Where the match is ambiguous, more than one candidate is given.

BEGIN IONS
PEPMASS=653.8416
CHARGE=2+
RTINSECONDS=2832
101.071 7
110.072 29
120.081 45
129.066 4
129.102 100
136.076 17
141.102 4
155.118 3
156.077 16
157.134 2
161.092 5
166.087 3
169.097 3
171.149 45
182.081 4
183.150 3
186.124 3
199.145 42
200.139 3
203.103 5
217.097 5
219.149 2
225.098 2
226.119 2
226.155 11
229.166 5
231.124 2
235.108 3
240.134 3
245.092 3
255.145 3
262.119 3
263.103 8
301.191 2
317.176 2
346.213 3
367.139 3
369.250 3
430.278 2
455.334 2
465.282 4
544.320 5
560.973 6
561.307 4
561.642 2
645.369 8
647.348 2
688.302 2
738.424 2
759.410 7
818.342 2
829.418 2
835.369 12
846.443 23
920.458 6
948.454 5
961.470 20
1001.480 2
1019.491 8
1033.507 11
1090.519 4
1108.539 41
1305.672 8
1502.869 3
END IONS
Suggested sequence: VVFDSNTNRIAA (prob. 99%)
Elemental formula: C56H91N17O19; Calculated monoisotopic mass: 1305.6677 Da; Precursor error: +0.7 ppm; Intensity explained: 46%; Cleavages seen: 9 of 11; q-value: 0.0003; Protein match: CMRF35-like molecule 8 (CD300A, Q9UGN4); Protein's organism: Homo sapiens; Order taken from the database: none
Peak assignments:
- 171.15: a2
- 120.08: immonium F
- 199.15: b2
- 1108.54: y10
- 846.44: y8
- 961.47: y9
- 1033.51: b9
- 645.37: y6
- 263.10: internal-FD
- 759.41: y7
- 161.09: y2
- 544.32: y5
- 1090.52: y10-H2O
- 235.11: internal-FD-CO
- 346.21: b3
- 829.42: y8-NH3
- 430.28: y4

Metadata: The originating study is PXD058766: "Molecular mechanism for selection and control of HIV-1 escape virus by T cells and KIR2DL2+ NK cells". Organisms in this study: Homo sapiens and Human immunodeficiency virus 1. The study examines how HLA-C*12:02-restricted CD8+ T cells select an HIV-1 Pol escape mutant (PolV472A) and how KIR2DL2+ NK cells recognise cells infected with it. HLA class I immunopeptidomes were profiled from CD4.221-C*12:02 cells infected with wild-type NL4-3 or the PolV472A mutant virus, each sample split into odd and even HPLC fraction pools. Sample details: strain: CD4.221-C*12:02; material: B lymphoblastoid cells; treatment: HIV-1 NL4-3 PolV472A infection; genotype: virus Pol V472A mutant; time: 3 days post infection; extract: HLA class I peptides (W6/32 immunoprecipitation); fraction: even fraction pool. The samples were not digested with a protease. Recorded on Q Exactive HF.